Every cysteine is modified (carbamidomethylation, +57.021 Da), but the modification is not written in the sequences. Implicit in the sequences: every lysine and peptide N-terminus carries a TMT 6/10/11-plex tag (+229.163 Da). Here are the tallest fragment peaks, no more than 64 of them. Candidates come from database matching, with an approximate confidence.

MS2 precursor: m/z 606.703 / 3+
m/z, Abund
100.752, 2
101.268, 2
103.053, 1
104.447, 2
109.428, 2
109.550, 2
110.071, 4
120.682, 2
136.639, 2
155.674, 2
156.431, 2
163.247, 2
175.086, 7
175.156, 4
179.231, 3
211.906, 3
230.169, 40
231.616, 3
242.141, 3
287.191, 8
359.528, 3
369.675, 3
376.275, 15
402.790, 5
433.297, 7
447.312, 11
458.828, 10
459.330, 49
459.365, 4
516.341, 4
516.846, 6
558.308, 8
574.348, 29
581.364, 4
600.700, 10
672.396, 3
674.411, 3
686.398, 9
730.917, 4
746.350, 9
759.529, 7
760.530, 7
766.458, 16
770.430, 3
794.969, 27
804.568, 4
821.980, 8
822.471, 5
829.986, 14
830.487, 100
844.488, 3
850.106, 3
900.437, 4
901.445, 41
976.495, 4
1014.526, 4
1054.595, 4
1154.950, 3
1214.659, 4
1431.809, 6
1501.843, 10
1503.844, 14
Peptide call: GPSSVEDIKAK
Posterior probability: 99%
Explained intensity: 40%; Backbone bonds with an ion: 9 of 10; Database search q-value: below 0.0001; Species: Felis catus; Order taken from the database: P2-S3
Marked peaks: cleaved tag (230.17); b1+ (287.19); y1+ (376.28); y3++ (402.79); y2+ (447.31); y4++ (459.33); y5++ (516.85); b4+ (558.31); y6++ (581.36); precursor-H2O+++ (600.70); y8++ (674.41); b9++ (686.40); y10++ (766.46); y3+ (804.57); b7+ (901.45); b8+ (1014.53)

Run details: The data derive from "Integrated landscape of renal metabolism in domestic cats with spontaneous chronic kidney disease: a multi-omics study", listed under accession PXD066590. The sample material stems from Felis catus. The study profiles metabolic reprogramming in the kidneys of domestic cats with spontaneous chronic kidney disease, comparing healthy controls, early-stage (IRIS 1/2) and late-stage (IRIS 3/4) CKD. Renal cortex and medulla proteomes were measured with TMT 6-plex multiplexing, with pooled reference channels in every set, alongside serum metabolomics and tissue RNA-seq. The sample: material: kidney medulla. Proteins were digested with trypsin. Instrument = Orbitrap Fusion Lumos.